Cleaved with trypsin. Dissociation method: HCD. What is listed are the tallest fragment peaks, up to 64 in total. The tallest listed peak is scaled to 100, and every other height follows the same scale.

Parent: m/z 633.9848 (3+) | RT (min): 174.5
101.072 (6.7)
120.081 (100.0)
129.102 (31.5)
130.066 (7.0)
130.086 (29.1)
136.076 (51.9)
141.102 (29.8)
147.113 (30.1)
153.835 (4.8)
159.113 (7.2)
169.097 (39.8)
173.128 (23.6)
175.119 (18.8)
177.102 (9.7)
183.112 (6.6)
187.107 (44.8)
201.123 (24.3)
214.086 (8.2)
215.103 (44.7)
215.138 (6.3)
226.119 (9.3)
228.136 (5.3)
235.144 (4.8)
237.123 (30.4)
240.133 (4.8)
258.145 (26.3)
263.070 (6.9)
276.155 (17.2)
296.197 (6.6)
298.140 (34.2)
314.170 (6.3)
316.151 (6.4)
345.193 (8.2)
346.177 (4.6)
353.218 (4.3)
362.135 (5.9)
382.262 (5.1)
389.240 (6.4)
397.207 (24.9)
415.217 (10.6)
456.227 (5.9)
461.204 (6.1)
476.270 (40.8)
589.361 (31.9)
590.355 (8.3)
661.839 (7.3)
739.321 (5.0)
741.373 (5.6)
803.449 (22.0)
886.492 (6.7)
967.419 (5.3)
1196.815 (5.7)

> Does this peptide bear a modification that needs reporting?
Yes (oxidation on M10).

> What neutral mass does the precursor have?
The neutral mass is 1898.933 Da, from (m/z − 1.00728) × 3.

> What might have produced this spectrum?
VDVTYPAGFM(+15.99)DVISIEK 0.99

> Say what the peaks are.
m/z 120.081: F immonium
m/z 129.102: y1-H2O
m/z 130.066: y2-NH3^2
m/z 130.086: y1-NH3
m/z 136.076: Y immonium
m/z 141.102: PA-CO internal
m/z 147.113: y1
m/z 169.097: PA internal
m/z 173.128: VT-CO internal
m/z 183.112: VT-H2O internal
m/z 187.107: a2
m/z 201.123: VT internal
m/z 215.103: b2
m/z 226.119: PAG internal
m/z 258.145: y2-H2O
m/z 263.070: M(+15.99)D internal
m/z 276.155: y2
m/z 298.140: DVT-H2O internal
m/z 314.170: b3
m/z 316.151: DVT internal
m/z 362.135: M(+15.99)DV internal
m/z 389.240: y3
m/z 397.207: b4-H2O
m/z 415.217: b4
m/z 476.270: y4
m/z 589.361: y5
m/z 661.839: y12^2
m/z 803.449: y7
m/z 886.492: y8-CH4SO

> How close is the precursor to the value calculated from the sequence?
Taking 633.9851 as the calculated m/z, the error equals -0.5 ppm.